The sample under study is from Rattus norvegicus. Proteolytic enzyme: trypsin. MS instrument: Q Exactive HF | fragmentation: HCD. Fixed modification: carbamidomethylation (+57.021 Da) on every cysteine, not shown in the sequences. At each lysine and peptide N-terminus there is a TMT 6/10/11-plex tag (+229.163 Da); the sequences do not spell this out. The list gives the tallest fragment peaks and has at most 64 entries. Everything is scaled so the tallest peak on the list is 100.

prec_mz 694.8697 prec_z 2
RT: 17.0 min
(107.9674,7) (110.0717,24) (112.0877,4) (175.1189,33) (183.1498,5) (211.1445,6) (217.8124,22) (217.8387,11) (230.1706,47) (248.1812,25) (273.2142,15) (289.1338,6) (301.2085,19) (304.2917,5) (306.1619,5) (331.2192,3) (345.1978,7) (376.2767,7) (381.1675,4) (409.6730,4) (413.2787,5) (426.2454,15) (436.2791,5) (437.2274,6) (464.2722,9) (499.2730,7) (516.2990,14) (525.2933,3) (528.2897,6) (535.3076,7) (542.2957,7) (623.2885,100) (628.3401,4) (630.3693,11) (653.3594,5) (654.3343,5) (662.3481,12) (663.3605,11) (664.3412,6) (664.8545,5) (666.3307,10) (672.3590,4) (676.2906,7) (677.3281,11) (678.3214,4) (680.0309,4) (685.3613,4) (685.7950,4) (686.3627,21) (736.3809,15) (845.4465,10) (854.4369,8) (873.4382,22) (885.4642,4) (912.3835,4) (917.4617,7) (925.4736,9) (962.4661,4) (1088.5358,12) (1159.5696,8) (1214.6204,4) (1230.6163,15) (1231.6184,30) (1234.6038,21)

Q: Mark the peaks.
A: 110.0717 = imm(H), 112.0877 = imm(R-NH3), 175.1189 = y1, 230.1706 = whole tag, 273.2142 = a1, 289.1338 = y2-NH3, 301.2085 = b1, 306.1619 = y2, 436.2791 = a2, 437.2274 = b6++, 464.2722 = b2, 499.2730 = y4-NH3, 516.2990 = y4, 535.3076 = b3, 542.2957 = b8++, 653.3594 = y5, 686.3627 = p-NH3++, 736.3809 = b5, 845.4465 = a6, 854.4369 = y7, 873.4382 = b6, 925.4736 = y8, 1088.5358 = y9, 1214.6204 = b9

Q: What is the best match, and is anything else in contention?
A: AYASNHPIMR
Assignment confidence: high
Runners-up: none in contention

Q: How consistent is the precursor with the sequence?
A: m/z calculated: 694.8689. Resulting error: +1.1 ppm.

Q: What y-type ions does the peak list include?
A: y1, y2, y4, y5, y7, y8 and y9.

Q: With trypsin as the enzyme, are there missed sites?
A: Count: 0.